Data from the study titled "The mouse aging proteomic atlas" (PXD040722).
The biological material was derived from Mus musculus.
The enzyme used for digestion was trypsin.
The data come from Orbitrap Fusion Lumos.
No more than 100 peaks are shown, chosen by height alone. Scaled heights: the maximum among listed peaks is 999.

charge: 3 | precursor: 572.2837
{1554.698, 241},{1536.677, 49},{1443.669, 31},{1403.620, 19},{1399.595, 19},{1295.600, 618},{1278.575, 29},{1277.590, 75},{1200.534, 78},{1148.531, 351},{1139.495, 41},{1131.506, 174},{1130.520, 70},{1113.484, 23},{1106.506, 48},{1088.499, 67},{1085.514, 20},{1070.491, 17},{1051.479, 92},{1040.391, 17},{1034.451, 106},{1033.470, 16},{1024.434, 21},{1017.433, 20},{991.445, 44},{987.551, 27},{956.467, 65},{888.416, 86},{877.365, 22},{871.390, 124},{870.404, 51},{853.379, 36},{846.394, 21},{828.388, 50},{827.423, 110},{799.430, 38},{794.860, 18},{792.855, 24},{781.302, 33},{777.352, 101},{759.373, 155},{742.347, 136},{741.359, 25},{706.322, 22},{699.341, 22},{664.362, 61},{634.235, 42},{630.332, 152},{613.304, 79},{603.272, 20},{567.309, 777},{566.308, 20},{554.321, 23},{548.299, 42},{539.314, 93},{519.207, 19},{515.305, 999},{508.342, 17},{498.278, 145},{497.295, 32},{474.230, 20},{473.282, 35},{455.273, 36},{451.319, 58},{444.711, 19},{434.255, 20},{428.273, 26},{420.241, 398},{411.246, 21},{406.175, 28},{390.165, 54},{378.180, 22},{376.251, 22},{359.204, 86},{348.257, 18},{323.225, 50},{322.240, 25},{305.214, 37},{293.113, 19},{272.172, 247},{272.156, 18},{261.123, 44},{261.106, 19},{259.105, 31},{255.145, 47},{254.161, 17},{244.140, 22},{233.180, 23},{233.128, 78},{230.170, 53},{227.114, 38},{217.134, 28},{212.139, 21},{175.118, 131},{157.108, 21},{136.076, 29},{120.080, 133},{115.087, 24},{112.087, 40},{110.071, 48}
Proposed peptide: [+304.2071]-DFPYEEDSRPR, 0.99
Mods: a TMTpro tag on the N-terminus
Chemical formula: C69[13C]7H112N18[15N]2O25
Precursor error: +0.6 ppm
Share of listed intensity explained: 77%
Organism: Mus musculus
Measured neutral mass: 1713.829 Da
Order not shown by the fragments: none
Peaks accounted for:
515.305 → y4
567.309 → b2
1295.600 → y10
420.241 → b1
1148.531 → y9
272.172 → y2
1131.506 → y9-NH3
759.373 → y6
630.332 → y5
498.278 → y4-NH3
742.347 → y6-NH3
120.080 → Imm-F
175.118 → y1
871.390 → y7-NH3
827.423 → b4
1034.451 → y8-NH3
539.314 → a2
1051.479 → y8
888.416 → y7
613.304 → y5-NH3
233.128 → internal-PY-CO
1200.534 → b7
1277.590 → y10-H2O
1130.520 → y9-H2O
956.467 → b5
664.362 → b3
390.165 → internal-PYE
870.404 → y7-H2O
255.145 → y2-NH3
261.123 → internal-PY
634.235 → internal-PYEED
112.087 → Imm-R-NH3
799.430 → a4
305.214 → intact tag
497.295 → y4-H2O
1443.669 → b9
1278.575 → y10-NH3
136.076 → Imm-Y
428.273 → y3
741.359 → y6-H2O
244.140 → internal-SR
411.246 → y3-NH3
157.108 → y1-H2O
1085.514 → b6
444.711 → y7 2+
293.113 → internal-YE
519.207 → internal-PYEE
254.161 → y2-H2O
1033.470 → y8-H2O